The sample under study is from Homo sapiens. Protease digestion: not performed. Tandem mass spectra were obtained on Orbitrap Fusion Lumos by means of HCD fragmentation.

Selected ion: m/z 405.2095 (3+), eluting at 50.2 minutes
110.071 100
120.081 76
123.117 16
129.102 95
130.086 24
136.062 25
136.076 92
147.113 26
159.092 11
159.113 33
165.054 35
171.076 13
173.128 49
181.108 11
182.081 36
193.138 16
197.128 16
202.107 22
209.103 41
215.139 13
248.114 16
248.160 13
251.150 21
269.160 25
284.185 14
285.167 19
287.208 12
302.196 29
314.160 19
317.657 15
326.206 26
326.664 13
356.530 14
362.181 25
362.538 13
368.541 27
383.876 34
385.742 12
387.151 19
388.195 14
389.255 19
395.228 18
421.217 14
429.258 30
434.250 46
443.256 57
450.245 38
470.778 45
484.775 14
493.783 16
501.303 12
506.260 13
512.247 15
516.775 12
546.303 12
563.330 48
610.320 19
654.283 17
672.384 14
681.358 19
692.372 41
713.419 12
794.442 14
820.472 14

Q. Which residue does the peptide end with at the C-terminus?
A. Y, that is, tyrosine.

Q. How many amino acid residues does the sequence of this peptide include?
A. Length: 9 residues.

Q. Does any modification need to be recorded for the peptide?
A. Yes. Modification list: oxidation on M8.

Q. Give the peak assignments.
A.
  182.081 y1
  285.167 b2
  326.206 b5^2+
  443.256 b7^2+
  516.775 b8^2+
  434.250 b7-H2O^2+
  383.876 p-CH4SO^3+
  120.081 imm F
  136.076 imm Y

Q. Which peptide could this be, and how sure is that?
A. RQLPRFSM[+15.9949]Y, 99%

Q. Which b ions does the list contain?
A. b2, b5, b7 and b8.

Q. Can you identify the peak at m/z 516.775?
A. m/z 516.775 is assigned as b8^2+, that is, the first 8 residues (RQLPRFSM), charge 2+.

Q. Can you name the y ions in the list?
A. y1.

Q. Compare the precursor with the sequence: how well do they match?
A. Calculated m/z: 405.2097; error: -0.6 ppm.